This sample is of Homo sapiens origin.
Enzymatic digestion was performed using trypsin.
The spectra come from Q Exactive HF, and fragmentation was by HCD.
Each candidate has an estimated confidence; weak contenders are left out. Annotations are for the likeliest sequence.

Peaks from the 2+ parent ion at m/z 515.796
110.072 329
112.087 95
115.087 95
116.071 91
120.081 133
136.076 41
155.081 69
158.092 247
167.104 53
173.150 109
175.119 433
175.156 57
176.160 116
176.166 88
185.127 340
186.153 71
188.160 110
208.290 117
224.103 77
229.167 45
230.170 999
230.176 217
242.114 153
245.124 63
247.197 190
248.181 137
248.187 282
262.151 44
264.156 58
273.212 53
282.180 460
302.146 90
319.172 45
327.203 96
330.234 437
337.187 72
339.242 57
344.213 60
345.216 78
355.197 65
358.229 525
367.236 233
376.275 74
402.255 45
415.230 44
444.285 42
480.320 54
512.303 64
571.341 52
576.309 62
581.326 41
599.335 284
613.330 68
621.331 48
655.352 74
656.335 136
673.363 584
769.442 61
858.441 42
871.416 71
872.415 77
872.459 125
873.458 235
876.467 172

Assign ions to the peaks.
* 175.119 = y1 +R
* 262.151 = y2 +S
* 319.172 = y3 +G
* 576.309 = y6 +GSI
* 673.363 = y7 +P
* 337.187 = y7²⁺
* 358.229 = b1 +(tmt)-Q
* 512.303 = b3 +PG
* 599.335 = b4 +S
* 769.442 = b6 +IG
* 158.092 = y1-NH3
* 245.124 = y2-NH3
* 302.146 = y3-NH3
* 415.230 = y4-NH3
* 655.352 = y7-H2O
* 656.335 = y7-NH3
* 581.326 = b4-H2O
* 330.234 = a1
* 571.341 = a4
* 224.103 = internal PGS-H2O
* 242.114 = internal PGS
* 355.197 = internal PGSI
* 112.087 = R-NH3 immonium
* 230.170 = tag ion

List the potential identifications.
(tmt)-QPGSIGSR
How sure: 99%

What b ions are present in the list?
b1, b3, b4 and b6.

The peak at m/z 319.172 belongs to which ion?
The ion y3 accounts for m/z 319.172: the last 3 residues (GSR), charge 1+.

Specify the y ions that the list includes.
y1, y2, y3, y6 and y7.